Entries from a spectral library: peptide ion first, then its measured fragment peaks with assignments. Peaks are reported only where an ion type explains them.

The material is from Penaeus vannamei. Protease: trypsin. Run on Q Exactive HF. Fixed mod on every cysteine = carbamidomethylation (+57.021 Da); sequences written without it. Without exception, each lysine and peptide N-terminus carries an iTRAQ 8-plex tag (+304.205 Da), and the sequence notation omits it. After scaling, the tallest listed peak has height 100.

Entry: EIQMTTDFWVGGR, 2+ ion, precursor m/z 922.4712
157.096	6	internal VG
158.092	6	y1-17
159.091	18	imm. W
175.119	20	y1
289.162	14	y3
388.230	9	y4
406.259	9	a1
434.253	100	b1
519.341	7	a2
547.337	22	b2
574.307	7	y5
675.395	21	b3
704.347	5	y6-17
721.378	67	y6
806.430	9	b4
913.961	9	precursor-17(2+)
937.451	8	y8
1038.500	15	y9
1123.560	17	b7
1169.538	14	y10
1270.625	9	b8
1297.597	16	y11
1410.683	26	y12
Reliability: 0.99

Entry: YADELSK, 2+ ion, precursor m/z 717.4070
136.076	22	imm. Y
305.208	76	tag ion
440.277	40	a1
451.313	84	y1
468.272	100	b1
538.349	36	y2
539.308	30	b2
651.430	18	y3
654.338	77	b3
780.476	26	y4
783.380	61	b4
895.499	18	y5
896.464	31	b5
966.535	31	y6
Reliability: 0.99